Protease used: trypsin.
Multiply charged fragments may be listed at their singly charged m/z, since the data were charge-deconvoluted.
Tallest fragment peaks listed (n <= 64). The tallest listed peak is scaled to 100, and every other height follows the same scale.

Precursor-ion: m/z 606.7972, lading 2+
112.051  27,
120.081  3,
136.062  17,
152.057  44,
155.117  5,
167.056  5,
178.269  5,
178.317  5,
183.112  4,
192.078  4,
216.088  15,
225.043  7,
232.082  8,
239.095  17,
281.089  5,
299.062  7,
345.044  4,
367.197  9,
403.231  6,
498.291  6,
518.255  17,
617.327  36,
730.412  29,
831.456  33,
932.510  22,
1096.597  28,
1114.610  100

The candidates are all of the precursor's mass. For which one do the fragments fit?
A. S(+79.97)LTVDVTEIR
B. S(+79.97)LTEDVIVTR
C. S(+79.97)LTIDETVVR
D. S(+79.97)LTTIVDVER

The answer is D.

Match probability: 0.99
Ion assignments:
m/z 183.112: b2-H3PO4+
m/z 281.089: b2+
m/z 403.231: y3+
m/z 498.291: b5-H3PO4+
m/z 518.255: y4+
m/z 617.327: y5+
m/z 730.412: y6+
m/z 831.456: y7+
m/z 932.510: y8+